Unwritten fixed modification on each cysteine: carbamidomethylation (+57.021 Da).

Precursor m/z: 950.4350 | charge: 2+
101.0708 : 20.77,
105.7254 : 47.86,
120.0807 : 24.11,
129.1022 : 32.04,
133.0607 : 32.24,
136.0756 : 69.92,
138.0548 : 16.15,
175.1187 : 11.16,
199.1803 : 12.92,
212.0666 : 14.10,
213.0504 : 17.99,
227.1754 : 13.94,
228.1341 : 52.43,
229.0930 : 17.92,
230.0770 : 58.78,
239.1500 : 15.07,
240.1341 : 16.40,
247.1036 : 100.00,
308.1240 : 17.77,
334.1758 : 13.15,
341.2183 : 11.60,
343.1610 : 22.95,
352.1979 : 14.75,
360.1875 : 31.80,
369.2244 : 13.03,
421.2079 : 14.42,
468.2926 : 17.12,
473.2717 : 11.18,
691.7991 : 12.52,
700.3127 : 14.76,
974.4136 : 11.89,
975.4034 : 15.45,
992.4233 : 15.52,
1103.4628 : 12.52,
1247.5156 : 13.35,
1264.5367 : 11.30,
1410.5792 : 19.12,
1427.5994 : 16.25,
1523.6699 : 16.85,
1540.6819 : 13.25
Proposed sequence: QKENGCFQQSGYLLNN (0.90)
Modified residues: only the fixed ones
Molecular formula: C80H122N24O28S
Calculated monoisotopic mass: 1898.8581 Da
Precursor mass error: -1.4 ppm
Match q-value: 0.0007
Species: Mus musculus
Observed mass: 1898.855 Da
Stretches of unproven order: Q1-Q8, Q9-G11
Peak annotations:
101.0708 : 20.77 = a(1),
105.7254 : 47.86 = ?,
120.0807 : 24.11 = F immonium,
129.1022 : 32.04 = ?,
133.0607 : 32.24 = y(1),
136.0756 : 69.92 = Y immonium,
138.0548 : 16.15 = ?,
175.1187 : 11.16 = ?,
199.1803 : 12.92 = internal-LL-CO,
212.0666 : 14.10 = ?,
213.0504 : 17.99 = ?,
227.1754 : 13.94 = internal-LL,
228.1341 : 52.43 = internal-LN,
229.0930 : 17.92 = y(2)-H2O,
230.0770 : 58.78 = y(2)-NH3,
239.1500 : 15.07 = b(2)-H2O,
240.1341 : 16.40 = b(2)-NH3,
247.1036 : 100.00 = y(2),
308.1240 : 17.77 = internal-SGY,
334.1758 : 13.15 = internal-GYL,
341.2183 : 11.60 = internal-LLN,
343.1610 : 22.95 = y(3)-NH3,
352.1979 : 14.75 = ?,
360.1875 : 31.80 = y(3),
369.2244 : 13.03 = ?,
421.2079 : 14.42 = internal-SGYL,
468.2926 : 17.12 = ?,
473.2717 : 11.18 = y(4),
691.7991 : 12.52 = ?,
700.3127 : 14.76 = ?,
974.4136 : 11.89 = b(8)-H2O,
975.4034 : 15.45 = b(8)-NH3,
992.4233 : 15.52 = b(8),
1103.4628 : 12.52 = b(9)-NH3,
1247.5156 : 13.35 = b(11)-NH3,
1264.5367 : 11.30 = b(11),
1410.5792 : 19.12 = b(12)-NH3,
1427.5994 : 16.25 = b(12),
1523.6699 : 16.85 = b(13)-NH3,
1540.6819 : 13.25 = b(13)

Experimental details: In terms of species, the sample is from Mus musculus. Conditions of this sample: material: blood plasma. The digesting enzyme was trypsin. The experiment used HCD for fragmentation.